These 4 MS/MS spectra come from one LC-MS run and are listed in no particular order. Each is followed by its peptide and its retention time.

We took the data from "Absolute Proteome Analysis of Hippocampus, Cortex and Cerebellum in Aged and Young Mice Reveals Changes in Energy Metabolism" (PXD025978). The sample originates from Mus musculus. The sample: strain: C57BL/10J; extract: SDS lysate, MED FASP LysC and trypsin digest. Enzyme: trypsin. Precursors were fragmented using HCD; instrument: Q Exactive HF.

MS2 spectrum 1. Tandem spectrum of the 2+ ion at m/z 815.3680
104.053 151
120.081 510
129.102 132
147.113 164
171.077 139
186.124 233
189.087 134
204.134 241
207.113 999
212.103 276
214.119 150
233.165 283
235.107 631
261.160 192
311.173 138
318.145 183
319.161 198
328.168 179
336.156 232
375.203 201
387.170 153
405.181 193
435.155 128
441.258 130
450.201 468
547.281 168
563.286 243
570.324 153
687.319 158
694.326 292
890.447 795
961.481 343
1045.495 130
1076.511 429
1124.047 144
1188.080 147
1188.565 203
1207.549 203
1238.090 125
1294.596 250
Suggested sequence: SFTSMDAPVMIMN[Deamidated]GK [99%]
Peak identities:
104.053 151 Imm-M
120.081 510 Imm-F
129.102 132 y1-H2O
147.113 164 y1
171.077 139 internal TS-H2O
186.124 233 y2-H2O
189.087 134 internal TS
204.134 241 y2
207.113 999 a2
212.103 276 n/a
214.119 150 n/a
233.165 283 n/a
235.107 631 b2
261.160 192 n/a
311.173 138 n/a
318.145 183 b3-H2O
319.161 198 y3
328.168 179 internal PVM
336.156 232 b3
375.203 201 n/a
387.170 153 n/a
405.181 193 b4-H2O
435.155 128 internal TSMD
441.258 130 n/a
450.201 468 y4
547.281 168 n/a
563.286 243 y5
570.324 153 n/a
687.319 158 internal PVMIMN[Deamidated]
694.326 292 y6
890.447 795 y8
961.481 343 y9
1045.495 130 n/a
1076.511 429 y10
1124.047 144 n/a
1188.080 147 n/a
1188.565 203 n/a
1207.549 203 y11
1238.090 125 n/a
1294.596 250 n/a
Retention time: 91.6 min

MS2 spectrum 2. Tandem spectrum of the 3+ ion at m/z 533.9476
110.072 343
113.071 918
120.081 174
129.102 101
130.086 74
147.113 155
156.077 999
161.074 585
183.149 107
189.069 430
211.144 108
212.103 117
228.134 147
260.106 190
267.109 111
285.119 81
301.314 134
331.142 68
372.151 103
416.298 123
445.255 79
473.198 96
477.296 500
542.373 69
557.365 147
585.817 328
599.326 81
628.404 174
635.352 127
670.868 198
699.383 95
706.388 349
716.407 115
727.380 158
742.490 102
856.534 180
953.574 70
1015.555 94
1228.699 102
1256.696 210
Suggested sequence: GMAAVPRLIAFTSEH [99%]
Peak identities:
110.072 343 Imm-H
113.071 918 n/a
120.081 174 Imm-F
129.102 101 n/a
130.086 74 n/a
147.113 155 n/a
156.077 999 y1
161.074 585 a2
183.149 107 n/a
189.069 430 b2
211.144 108 n/a
212.103 117 n/a
228.134 147 n/a
260.106 190 b3
267.109 111 y2-H2O
285.119 81 y2
301.314 134 n/a
331.142 68 b4
372.151 103 y3
416.298 123 n/a
445.255 79 n/a
473.198 96 y4
477.296 500 n/a
542.373 69 n/a
557.365 147 n/a
585.817 328 y10 2+
599.326 81 n/a
628.404 174 n/a
635.352 127 y11 2+
670.868 198 y12 2+
699.383 95 n/a
706.388 349 y13 2+
716.407 115 n/a
727.380 158 n/a
742.490 102 n/a
856.534 180 n/a
953.574 70 n/a
1015.555 94 n/a
1228.699 102 n/a
1256.696 210 n/a
Retention time: 85.4 min

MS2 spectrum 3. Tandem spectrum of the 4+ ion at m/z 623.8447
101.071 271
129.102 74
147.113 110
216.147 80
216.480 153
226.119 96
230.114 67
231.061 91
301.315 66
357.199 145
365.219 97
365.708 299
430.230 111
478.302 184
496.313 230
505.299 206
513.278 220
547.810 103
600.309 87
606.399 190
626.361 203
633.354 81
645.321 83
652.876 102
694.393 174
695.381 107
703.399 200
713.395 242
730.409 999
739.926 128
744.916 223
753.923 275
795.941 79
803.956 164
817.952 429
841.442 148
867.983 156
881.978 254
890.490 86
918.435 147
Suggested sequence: SRTPALSPQRPLTTQQPQSGTLK [99%]
Peak identities:
101.071 271 Imm-Q
129.102 74 y1-H2O
147.113 110 y1
216.147 80 a2
216.480 153 n/a
226.119 96 internal PQ
230.114 67 internal TQ
231.061 91 n/a
301.315 66 n/a
357.199 145 b7 2+
365.219 97 n/a
365.708 299 y7 2+
430.230 111 n/a
478.302 184 n/a
496.313 230 n/a
505.299 206 y5
513.278 220 b5
547.810 103 b10 2+
600.309 87 n/a
606.399 190 n/a
626.361 203 b6
633.354 81 y6
645.321 83 n/a
652.876 102 b12 2+
694.393 174 b13-H2O 2+
695.381 107 b7-H2O
703.399 200 b13 2+
713.395 242 b7
730.409 999 y7
739.926 128 n/a
744.916 223 b14-H2O 2+
753.923 275 b14 2+
795.941 79 n/a
803.956 164 n/a
817.952 429 b15 2+
841.442 148 y8-NH3
867.983 156 n/a
881.978 254 b16 2+
890.490 86 y16 2+
918.435 147 n/a
Retention time: 45.3 min

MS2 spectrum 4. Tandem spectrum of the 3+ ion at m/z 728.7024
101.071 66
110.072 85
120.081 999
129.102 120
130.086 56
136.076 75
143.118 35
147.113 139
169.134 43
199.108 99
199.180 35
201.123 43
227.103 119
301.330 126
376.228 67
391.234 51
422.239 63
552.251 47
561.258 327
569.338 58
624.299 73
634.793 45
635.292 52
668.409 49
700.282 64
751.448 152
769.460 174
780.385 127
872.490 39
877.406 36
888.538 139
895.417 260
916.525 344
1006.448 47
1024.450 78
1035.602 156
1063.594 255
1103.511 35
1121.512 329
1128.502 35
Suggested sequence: ERIAVVTFFPEN[Deamidated]GVSDFQK [99%]
Peak identities:
101.071 66 Imm-Q
110.072 85 n/a
120.081 999 Imm-F
129.102 120 y1-H2O
130.086 56 y1-NH3
136.076 75 n/a
143.118 35 n/a
147.113 139 y1
169.134 43 n/a
199.108 99 internal PE-CO
199.180 35 n/a
201.123 43 internal VT
227.103 119 internal PE
301.330 126 n/a
376.228 67 b7-H2O 2+
391.234 51 n/a
422.239 63 y3
552.251 47 y10-H2O 2+
561.258 327 y10 2+
569.338 58 b5
624.299 73 y5
634.793 45 y11 2+
635.292 52 y11 2+ isotope
668.409 49 b6
700.282 64 n/a
751.448 152 b7-H2O
769.460 174 b7
780.385 127 y7
872.490 39 n/a
877.406 36 y8-H2O
888.538 139 n/a
895.417 260 y8
916.525 344 b8
1006.448 47 y9-H2O
1024.450 78 y9
1035.602 156 a9
1063.594 255 b9
1103.511 35 y10-H2O
1121.512 329 y10
1128.502 35 n/a
Retention time: 98.0 min